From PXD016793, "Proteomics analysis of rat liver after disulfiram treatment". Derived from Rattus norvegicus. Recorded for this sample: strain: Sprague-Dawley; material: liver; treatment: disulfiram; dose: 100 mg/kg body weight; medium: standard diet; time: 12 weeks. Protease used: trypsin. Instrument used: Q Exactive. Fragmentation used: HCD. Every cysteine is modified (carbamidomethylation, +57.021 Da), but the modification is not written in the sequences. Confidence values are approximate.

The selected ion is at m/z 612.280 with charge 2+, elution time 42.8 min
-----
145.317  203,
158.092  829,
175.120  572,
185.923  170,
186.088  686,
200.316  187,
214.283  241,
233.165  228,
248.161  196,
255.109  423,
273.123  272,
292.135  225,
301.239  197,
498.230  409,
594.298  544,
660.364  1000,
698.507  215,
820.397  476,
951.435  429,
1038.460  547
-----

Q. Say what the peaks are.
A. y1 at 175.12 | y6 at 660.36 | y7 at 820.40 | y8 at 951.44 | y9 at 1038.46 | b2 at 186.09 | b3 at 273.12 | b3-H2O at 255.11 | a2 at 158.09

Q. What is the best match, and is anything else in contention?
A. NASMCPVSTTR
Probability correct: 0.99